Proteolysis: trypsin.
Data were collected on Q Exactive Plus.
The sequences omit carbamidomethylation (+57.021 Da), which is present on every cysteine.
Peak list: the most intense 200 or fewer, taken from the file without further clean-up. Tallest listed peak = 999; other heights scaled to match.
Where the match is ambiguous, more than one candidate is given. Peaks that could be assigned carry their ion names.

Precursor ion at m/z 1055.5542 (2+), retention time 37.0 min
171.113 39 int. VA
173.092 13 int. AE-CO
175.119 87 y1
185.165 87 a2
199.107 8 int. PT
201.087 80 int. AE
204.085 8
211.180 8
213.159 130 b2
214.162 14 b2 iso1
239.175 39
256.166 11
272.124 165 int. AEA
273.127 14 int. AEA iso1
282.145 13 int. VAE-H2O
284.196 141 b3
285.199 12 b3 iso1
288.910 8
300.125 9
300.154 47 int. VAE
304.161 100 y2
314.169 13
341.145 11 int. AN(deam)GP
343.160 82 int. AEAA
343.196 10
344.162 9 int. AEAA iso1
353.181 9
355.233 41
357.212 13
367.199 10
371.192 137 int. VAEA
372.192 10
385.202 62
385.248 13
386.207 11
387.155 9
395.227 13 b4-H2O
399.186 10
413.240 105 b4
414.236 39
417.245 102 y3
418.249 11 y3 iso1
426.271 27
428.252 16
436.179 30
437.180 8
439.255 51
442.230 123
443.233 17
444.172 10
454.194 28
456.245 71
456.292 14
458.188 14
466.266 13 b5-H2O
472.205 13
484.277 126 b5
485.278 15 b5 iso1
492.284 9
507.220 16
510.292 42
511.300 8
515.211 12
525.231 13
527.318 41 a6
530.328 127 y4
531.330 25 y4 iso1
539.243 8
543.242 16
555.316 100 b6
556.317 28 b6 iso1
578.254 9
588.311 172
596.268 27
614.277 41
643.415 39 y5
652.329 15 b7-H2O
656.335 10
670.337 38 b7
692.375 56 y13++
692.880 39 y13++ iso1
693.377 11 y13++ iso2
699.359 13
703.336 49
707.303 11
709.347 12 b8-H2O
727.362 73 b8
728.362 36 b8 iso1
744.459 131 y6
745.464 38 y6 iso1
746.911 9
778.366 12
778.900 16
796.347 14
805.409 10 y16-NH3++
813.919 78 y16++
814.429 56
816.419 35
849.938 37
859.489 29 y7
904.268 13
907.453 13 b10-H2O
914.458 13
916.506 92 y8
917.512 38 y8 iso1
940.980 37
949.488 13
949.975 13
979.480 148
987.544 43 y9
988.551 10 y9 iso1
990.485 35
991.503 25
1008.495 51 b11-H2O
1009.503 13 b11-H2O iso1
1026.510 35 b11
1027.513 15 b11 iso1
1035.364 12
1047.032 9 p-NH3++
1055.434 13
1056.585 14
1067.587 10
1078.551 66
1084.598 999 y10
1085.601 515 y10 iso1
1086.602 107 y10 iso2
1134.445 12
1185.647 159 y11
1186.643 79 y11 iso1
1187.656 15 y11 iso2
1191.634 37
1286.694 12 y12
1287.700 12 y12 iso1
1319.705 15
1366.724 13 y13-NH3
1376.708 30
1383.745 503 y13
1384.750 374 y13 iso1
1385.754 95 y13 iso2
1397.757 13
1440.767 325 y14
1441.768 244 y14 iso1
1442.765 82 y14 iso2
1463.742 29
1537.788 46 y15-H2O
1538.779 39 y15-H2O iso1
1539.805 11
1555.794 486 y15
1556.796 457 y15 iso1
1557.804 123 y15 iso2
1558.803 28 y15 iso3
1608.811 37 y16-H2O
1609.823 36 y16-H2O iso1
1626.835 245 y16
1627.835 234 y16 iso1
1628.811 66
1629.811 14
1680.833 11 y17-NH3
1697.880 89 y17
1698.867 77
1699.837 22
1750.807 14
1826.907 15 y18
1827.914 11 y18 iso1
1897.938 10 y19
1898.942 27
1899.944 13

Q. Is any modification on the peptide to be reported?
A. Yes. The peptide carries the following: deamidation on N7.

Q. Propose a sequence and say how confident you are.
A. IVAEAAN(deam)GPTTPAGDTILLER (0.99)

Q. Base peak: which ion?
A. For m/z 1084.598, the assignment is y10: the last 10 residues (PAGDTILLER), charge 1+.

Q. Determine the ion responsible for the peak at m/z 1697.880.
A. Identity of m/z 1697.880: y17 - the last 17 residues (AANGPTTPAGDTILLER), charge 1+.

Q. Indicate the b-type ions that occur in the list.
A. b2, b3, b4, b5, b6, b7, b8 and b11.

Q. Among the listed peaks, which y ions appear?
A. y1, y2, y3, y4, y5, y6, y7, y8, y9, y10, y11, y12, y13, y14, y15, y16, y17, y18 and y19.